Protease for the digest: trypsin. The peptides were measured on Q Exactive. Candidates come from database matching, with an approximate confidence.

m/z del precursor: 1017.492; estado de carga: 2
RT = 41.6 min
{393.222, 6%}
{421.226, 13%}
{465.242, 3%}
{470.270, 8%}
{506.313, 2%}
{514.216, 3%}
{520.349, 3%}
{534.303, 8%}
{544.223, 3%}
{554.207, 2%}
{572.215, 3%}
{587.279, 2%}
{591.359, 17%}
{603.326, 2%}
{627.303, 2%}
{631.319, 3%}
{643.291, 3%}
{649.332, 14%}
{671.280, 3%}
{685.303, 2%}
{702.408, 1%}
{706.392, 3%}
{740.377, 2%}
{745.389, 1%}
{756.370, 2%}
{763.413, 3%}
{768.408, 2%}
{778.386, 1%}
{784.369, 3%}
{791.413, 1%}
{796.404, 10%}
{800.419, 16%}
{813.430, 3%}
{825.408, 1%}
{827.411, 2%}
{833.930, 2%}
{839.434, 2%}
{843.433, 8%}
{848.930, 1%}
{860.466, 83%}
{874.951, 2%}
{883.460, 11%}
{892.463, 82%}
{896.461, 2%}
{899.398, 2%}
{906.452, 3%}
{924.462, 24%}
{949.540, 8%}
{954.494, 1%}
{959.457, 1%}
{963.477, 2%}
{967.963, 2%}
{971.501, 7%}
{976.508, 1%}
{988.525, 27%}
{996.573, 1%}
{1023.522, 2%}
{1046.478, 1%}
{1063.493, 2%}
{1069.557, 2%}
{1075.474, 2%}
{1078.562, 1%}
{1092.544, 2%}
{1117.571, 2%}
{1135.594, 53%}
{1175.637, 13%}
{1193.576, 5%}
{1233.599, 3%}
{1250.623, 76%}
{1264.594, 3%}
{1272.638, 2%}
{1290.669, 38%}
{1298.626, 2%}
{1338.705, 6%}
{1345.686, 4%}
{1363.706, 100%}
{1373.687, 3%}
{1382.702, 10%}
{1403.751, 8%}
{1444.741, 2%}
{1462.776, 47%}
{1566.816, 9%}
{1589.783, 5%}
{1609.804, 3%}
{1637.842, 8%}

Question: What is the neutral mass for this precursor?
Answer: Computed: 2032.969 Da. Method: (m/z − 1.00728) × 2.

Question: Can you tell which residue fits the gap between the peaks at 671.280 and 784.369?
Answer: The gap comes to 113.089. The residue that fits is leucine or isoleucine (L/I), residue mass 113.084.

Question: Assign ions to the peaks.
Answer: int(PSHVL) at 534.303; a5 at 544.223; b5-H2O at 554.207; b5 at 572.215; y5 at 591.359; a6 at 643.291; int(PSHVLD) at 649.332; b6 at 671.280; y6 at 706.392; a7 at 756.370; y7 at 763.413; b7 at 784.369; y14-H2O^2+ at 791.413; y14^2+ at 800.419; y8-NH3 at 843.433; y8 at 860.466; y16-H2O^2+ at 883.460; y16^2+ at 892.463; b8 at 899.398; y17-NH3^2+ at 959.457; y17^2+ at 967.963; y9-NH3 at 971.501; y9 at 988.525; y10 at 1135.594; y11-NH3 at 1233.599; y11 at 1250.623; y12-H2O at 1345.686; y12 at 1363.706; y13 at 1462.776

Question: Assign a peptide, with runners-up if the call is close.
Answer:
1) VC[Trioxidation]PSHVLDFQPGDAFVVR (prob. 90%)

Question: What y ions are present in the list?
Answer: y5, y6, y7, y8, y9, y10, y11, y12, y13, y14, y16 and y17.

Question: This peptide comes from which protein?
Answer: Beta carbonic anhydrase 1, chloroplastic (BCA1, P27140), residues 172 to 189; the same sequence is also encoded elsewhere (other genes: 2).